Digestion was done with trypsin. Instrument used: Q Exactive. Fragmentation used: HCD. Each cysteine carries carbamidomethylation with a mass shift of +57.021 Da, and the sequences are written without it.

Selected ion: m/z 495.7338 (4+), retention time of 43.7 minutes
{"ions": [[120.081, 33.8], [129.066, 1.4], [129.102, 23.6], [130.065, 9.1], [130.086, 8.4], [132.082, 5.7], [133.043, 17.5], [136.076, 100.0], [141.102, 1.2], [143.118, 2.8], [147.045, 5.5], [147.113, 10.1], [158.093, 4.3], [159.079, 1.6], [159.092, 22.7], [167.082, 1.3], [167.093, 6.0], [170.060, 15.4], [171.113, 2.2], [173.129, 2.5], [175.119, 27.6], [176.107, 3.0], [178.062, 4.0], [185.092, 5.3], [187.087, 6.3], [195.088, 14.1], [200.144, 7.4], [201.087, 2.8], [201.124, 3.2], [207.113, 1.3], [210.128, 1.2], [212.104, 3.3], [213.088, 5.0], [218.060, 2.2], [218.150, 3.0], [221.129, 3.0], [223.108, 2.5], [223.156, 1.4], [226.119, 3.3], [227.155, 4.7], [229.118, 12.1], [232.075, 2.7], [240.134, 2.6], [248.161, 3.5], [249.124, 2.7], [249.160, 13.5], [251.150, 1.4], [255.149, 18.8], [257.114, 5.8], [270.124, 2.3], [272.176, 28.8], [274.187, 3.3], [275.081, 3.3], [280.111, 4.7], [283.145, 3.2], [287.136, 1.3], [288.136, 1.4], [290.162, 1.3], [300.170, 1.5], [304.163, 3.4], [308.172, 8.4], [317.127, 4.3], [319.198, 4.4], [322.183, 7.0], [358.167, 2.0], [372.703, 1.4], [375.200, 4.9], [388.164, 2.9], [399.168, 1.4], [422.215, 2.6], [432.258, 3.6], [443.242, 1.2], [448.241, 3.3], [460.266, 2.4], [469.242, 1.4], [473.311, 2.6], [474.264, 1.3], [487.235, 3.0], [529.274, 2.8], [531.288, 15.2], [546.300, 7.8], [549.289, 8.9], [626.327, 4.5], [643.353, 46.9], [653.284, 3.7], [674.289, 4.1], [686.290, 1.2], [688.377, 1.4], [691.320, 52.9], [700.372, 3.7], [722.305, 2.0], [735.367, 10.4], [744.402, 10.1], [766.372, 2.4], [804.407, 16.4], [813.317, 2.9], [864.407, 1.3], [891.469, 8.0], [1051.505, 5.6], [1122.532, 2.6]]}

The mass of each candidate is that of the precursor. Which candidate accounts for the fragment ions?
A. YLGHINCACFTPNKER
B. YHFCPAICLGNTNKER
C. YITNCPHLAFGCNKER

YLGHINCACFTPNKER (A).

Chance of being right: 90%
Peak assignments: 120.08: F immonium, 133.04: C(cam) immonium, 136.08: Y immonium, 158.09: y1-NH3, 175.12: y1, 249.16: a2, 287.14: y2-NH3, 304.16: y2, 308.17: internal-LGH, 322.18: y5++, 372.70: y6++, 388.16: internal-INC, 422.22: internal-GHIN, 432.26: y3, 469.24: internal-PNKE, 529.27: y4-NH3, 546.30: y4, 626.33: y5-NH3, 643.35: y5, 744.40: y6, 891.47: y7, 1051.51: y8, 1122.53: y9